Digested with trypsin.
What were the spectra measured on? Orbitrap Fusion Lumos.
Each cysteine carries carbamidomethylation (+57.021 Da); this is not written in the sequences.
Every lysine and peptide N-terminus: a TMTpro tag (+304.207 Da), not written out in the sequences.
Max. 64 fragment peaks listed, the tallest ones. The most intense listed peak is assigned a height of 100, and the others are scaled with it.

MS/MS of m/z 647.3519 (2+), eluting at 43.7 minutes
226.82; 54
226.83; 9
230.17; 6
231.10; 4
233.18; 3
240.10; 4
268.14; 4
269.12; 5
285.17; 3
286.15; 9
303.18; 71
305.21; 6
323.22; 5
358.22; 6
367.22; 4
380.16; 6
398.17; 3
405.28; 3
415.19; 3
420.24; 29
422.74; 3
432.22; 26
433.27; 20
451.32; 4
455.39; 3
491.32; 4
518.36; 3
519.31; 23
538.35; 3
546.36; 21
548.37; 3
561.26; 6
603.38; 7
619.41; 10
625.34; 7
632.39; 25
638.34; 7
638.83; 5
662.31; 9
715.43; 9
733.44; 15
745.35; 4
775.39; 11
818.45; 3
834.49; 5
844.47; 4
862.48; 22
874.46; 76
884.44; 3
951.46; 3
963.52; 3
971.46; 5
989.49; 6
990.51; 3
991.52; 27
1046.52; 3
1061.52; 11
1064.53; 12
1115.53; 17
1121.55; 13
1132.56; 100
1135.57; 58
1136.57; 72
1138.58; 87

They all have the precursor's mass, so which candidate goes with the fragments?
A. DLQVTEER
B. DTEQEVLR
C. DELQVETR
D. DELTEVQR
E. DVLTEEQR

E (DVLTEEQR). b and y ions matched in the spectrum: 2 for A, 2 for B, 2 for C, 4 for D and 12 for E.

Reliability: almost certain, 99%
Peak identities:
- 874.46: y7
- 303.18: y2
- 420.24: b1
- 991.52: b6
- 432.22: y3
- 632.39: b3
- 519.31: b2
- 862.48: b5
- 733.44: b4
- 775.39: y6
- 286.15: y2-NH3
- 662.31: y5
- 715.43: b4-H2O
- 638.34: precursor-H2O++
- 305.21: cleaved tag
- 561.26: y4
- 834.49: a5
- 638.83: precursor-NH3++
- 844.47: b5-H2O
- 491.32: a2
- 285.17: y2-H2O
- 415.19: y3-NH3
- 963.52: a6